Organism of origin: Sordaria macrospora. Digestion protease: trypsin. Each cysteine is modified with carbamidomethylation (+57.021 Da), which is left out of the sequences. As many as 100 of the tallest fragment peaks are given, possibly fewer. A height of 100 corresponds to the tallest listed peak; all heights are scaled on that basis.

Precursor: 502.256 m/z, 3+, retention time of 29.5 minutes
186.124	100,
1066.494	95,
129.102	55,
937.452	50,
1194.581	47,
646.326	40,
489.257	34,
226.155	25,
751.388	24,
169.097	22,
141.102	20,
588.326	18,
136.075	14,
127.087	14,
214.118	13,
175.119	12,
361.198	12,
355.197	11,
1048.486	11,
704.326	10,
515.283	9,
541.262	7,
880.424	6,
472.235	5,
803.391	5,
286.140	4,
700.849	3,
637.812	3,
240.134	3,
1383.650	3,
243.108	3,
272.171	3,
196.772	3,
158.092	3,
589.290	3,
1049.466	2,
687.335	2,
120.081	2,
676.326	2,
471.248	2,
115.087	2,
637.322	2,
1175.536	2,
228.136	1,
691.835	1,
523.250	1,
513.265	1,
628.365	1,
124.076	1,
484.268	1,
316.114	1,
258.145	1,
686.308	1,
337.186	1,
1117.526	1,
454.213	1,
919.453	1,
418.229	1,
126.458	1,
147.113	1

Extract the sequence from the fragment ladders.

The precursor m/z of 502.256 at charge 3+ translates to a neutral mass of 1503.746 Da.

Take water plus a proton (19.018) as the start and read the y series from the C-terminus:
y1 175.119: +156.101 = R
y2 361.198: +186.079 = W
y3 489.257: +128.059 = Q
y4 588.326: +99.069 = V
y5 751.388: +163.062 = Y
y6 880.424: +129.036 = E
y7 937.452: +57.028 = G
y8 1066.494: +129.042 = E
y9 1194.581: +128.087 = K
MH+ minus the last y ion: 310.17 = a stretch of undetermined residues

Putting the steps together: <gap 310.17>KEGEYVQWR. This is not a full sequence.

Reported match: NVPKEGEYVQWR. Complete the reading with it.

NVP weighs 310.164, for the gap of 310.17.
Peptide mass: 1503.747 Da (calculated).

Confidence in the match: 99%
Assignments:
y1 175.119
y2 361.198
y3 489.257
y4 588.326
y5 751.388
y6 880.424
y7 937.452
y8 1066.494
y9 1194.581
y10++ 646.326
b2 214.118
y1-NH3 158.092
y3-H2O 471.248
y3-NH3 472.235
y8-H2O 1048.486
y8-NH3 1049.466
y9-NH3++ 589.290
y10-H2O++ 637.322
y10-NH3++ 637.812
a2 186.124
internal PK 226.155
internal VQ 228.136
internal KE-H2O 240.134
internal KE 258.145
internal EGE 316.114
internal PKE-H2O 337.186
internal PKE 355.197
internal PKEGE 541.262
internal PKEGEY 704.326
immonium Y 136.075